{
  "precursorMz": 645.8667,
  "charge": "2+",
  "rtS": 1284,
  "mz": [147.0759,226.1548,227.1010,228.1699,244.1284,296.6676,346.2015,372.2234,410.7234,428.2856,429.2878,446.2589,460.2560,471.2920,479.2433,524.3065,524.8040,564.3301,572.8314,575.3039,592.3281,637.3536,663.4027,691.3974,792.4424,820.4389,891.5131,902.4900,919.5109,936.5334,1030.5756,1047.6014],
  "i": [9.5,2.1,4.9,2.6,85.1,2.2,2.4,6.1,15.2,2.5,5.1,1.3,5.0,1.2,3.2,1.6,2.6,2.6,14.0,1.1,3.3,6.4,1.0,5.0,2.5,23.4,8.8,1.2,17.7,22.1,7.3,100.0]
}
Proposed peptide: RGQHIVEVKPQ
Posterior probability: 99%
Competing matches: nothing close
Modified residues: none
Matched intensity: 90%
Backbone bonds with an ion: 7 of 10
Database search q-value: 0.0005
Measured neutral mass: 1289.719 Da
Cleavage: one end was not made by the enzyme
Stretches of unproven order: R1-H4
Peaks accounted for: [(1047.6014, "b9"), (244.1284, "y2"), (820.4389, "b7"), (919.5109, "b8"), (410.7234, "b7 2+"), (572.8314, "b10 2+"), (147.0759, "y1"), (891.5131, "a8"), (1030.5756, "b9-NH3"), (637.3536, "precursor-NH3 2+"), (372.2234, "y3"), (460.2560, "b8 2+"), (691.3974, "b6"), (227.1010, "y2-NH3"), (592.3281, "b5"), (479.2433, "b4"), (228.1699, "VK internal"), (792.4424, "a7"), (346.2015, "b6 2+"), (296.6676, "b5 2+"), (226.1548, "KP internal"), (524.3065, "b9 2+"), (902.4900, "b8-NH3"), (471.2920, "y4"), (575.3039, "b5-NH3"), (663.4027, "a6")]

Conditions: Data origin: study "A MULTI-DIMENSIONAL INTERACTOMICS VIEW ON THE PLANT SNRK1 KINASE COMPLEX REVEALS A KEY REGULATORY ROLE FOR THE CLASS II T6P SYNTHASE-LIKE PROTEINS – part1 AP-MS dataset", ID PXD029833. Sampled organism(s): Arabidopsis thaliana. The study maps the protein interaction landscape of the plant SnRK1 kinase complex in Arabidopsis. This part holds affinity purification–mass spectrometry runs of GSrhino-tagged SnRK1 subunits and interactors, expressed in cell cultures or seedlings, with some experiments using DSP cross-linking or digitonin. Cleavage enzyme: trypsin.